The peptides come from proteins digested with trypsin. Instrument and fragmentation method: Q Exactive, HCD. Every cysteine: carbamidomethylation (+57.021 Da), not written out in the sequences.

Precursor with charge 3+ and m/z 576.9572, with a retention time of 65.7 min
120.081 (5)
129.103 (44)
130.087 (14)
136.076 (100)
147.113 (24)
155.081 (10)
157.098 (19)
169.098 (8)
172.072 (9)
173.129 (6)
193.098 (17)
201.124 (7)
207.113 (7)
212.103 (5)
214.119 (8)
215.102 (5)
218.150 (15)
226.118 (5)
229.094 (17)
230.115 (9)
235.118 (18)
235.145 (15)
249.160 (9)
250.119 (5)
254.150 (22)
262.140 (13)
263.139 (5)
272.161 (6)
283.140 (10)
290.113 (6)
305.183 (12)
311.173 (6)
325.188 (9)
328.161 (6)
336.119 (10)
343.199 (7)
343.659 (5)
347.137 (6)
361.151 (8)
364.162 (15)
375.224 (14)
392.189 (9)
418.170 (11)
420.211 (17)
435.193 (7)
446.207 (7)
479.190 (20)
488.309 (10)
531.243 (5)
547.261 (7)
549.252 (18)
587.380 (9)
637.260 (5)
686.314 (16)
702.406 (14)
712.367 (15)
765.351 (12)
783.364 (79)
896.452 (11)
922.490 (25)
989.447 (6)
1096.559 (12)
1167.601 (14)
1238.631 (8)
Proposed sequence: VGGNYAASLLPHEN[Deamidated]SAK, probability 99%
Mods: deamidation on N14 | Formula: C75H117N21O26 | Calculated monoisotopic mass: 1727.8479 Da | Cleavages seen: 14 of 16 | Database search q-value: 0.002 | Precursor neutral mass: 1727.850 Da | Order not shown by the fragments: V1-G2, S8-L9
Peak annotations: 129.103 is a2; 130.087 is y1-NH3; 136.076 is imm(Y); 147.113 is y1; 157.098 is b2; 172.072 is internal GN; 201.124 is y2-NH3; 212.103 is internal AAS-H2O; 214.119 is b3; 218.150 is y2; 229.094 is internal GGN; 230.115 is internal AAS; 235.118 is internal PH; 254.150 is internal ASL-H2O; 272.161 is internal ASL; 305.183 is y3; 328.161 is b4; 343.199 is internal AASL; 343.659 is y6^2; 364.162 is internal PHE; 392.189 is y7^2; 420.211 is y4; 479.190 is internal PHEN[Deamidated]; 531.243 is y5-H2O; 549.252 is y5; 637.260 is internal PHEN[Deamidated]SA; 686.314 is y6; 765.351 is y7-H2O; 783.364 is y7; 896.452 is y8; 1096.559 is y10; 1167.601 is y11; 1238.631 is y12